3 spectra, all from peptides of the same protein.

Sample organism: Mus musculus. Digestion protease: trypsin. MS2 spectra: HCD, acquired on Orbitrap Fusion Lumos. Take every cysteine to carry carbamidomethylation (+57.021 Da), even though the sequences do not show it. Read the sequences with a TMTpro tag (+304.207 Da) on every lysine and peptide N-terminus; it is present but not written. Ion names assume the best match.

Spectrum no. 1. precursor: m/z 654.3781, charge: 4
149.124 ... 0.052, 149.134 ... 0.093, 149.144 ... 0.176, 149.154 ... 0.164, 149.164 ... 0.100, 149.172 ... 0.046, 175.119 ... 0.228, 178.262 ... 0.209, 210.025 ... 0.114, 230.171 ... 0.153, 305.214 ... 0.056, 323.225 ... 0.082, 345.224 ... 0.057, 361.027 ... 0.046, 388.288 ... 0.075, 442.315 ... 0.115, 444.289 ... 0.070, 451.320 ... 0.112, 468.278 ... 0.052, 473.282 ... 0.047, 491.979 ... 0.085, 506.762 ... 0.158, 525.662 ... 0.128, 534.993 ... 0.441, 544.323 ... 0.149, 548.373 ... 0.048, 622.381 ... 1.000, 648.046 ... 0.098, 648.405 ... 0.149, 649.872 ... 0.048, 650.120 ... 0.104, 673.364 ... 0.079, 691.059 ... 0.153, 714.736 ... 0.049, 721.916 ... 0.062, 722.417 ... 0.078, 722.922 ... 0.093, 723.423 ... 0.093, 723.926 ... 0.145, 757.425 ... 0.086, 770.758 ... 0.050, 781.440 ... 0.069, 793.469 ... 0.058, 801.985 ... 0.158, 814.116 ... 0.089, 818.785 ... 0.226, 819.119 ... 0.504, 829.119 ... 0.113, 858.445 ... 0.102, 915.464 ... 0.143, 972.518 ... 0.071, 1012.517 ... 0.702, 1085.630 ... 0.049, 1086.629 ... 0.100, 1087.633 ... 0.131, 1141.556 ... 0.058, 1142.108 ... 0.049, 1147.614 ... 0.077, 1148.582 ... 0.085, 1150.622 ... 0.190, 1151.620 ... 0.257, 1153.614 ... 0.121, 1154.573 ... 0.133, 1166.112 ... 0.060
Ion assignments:
- 175.119: y1
- 345.224: y3
- 473.282: y4
- 544.323: y5
- 673.364: y6
- 858.445: y9
- 915.464: y10
- 1012.517: y11
- 506.762: y11 2+
- 1141.556: y12
- 972.518: y16 2+
- 491.979: b7 3+
- 801.985: b8 2+
- 534.993: b8 3+
- 648.046: b13 3+
- 691.059: b14 3+
- 714.736: b15 3+
- 757.425: b16 3+
- 793.469: b8-NH3 2+
- 649.872: precursor-H2O 4+
- 650.120: precursor-NH3 4+
- 305.214: cleaved tag
Candidate peptides: {"RPIPCKLEPGGGAEAQAVR": 0.99}

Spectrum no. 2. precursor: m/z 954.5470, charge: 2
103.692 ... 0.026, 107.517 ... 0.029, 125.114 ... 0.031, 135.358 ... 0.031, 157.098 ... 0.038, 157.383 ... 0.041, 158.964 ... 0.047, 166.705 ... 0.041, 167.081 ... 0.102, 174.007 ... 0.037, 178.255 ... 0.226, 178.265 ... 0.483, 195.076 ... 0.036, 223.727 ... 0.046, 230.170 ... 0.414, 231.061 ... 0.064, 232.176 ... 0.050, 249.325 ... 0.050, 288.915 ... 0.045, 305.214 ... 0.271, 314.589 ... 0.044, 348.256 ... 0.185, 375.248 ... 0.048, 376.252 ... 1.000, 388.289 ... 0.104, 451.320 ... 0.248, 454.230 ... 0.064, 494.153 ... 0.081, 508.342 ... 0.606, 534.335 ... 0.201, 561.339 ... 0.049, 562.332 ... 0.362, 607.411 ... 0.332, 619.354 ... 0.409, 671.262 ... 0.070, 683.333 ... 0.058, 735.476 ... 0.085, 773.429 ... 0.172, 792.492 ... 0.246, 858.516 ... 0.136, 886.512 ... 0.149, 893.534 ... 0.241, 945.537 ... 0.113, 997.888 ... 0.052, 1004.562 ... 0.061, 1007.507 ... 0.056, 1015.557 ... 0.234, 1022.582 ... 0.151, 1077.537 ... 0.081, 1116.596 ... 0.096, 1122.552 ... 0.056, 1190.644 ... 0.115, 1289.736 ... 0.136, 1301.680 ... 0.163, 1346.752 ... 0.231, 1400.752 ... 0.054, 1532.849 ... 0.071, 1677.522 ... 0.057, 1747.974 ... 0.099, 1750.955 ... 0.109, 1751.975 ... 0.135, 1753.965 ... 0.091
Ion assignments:
- 451.320: y1
- 508.342: y2
- 607.411: y3
- 735.476: y4
- 792.492: y5
- 893.534: y6
- 1022.582: y7
- 1289.736: y10
- 1346.752: y11
- 1532.849: y12
- 376.252: b1
- 562.332: b2
- 619.354: b3
- 773.429: b5
- 886.512: b6
- 1015.557: b7
- 1116.596: b8
- 1301.680: b10
- 1400.752: b11
- 1004.562: y7-H2O
- 348.256: a1
- 534.335: a2
- 858.516: a6
- 945.537: precursor-H2O 2+
- 157.098: internal-VG
- 305.214: cleaved tag
Candidate peptides: {"AWGPGLETGQVGK": 0.99}

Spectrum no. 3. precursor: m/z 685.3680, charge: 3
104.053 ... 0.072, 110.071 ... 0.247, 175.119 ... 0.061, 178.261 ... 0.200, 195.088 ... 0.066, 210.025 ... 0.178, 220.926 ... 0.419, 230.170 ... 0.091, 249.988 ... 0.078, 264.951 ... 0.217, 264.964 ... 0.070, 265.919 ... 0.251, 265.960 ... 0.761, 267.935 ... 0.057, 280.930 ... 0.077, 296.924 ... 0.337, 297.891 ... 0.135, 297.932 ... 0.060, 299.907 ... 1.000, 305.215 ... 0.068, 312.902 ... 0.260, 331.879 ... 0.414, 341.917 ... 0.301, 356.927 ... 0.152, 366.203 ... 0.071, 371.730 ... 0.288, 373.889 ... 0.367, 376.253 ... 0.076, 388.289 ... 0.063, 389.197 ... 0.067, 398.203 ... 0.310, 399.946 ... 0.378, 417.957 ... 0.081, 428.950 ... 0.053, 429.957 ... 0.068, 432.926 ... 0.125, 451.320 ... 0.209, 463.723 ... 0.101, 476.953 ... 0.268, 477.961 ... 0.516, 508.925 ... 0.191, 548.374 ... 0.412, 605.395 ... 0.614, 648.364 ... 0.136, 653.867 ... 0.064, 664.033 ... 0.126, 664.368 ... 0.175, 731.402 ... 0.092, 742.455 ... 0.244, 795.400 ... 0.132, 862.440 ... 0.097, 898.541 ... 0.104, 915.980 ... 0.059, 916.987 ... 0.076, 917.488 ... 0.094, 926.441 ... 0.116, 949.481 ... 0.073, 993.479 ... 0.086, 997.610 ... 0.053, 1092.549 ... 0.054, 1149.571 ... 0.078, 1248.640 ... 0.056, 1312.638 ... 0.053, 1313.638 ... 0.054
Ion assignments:
- 451.320: y1
- 548.374: y2
- 605.395: y3
- 742.455: y4
- 371.730: y4 2+
- 898.541: y6
- 997.610: y7
- 376.253: b1
- 648.364: b4
- 795.400: b5
- 926.441: b6
- 1312.638: b10
- 731.402: b5-CH4SO
- 862.440: b6-CH4SO
- 993.479: b7-CH4SO
- 1092.549: b8-CH4SO
- 1149.571: b9-CH4SO
- 1248.640: b10-CH4SO
- 664.033: precursor-CH4SO 3+
- 104.053: Imm-M
- 110.071: Imm-H
- 305.215: cleaved tag
- 664.368: precursor-CH4SO 3+ M+1
- 1313.638: b10 M+1
Candidate peptides: {"AGTNM[+15.9949]MMVGVHGPK": 0.99}

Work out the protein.
Filamin-C (Flnc, Q8VHX6).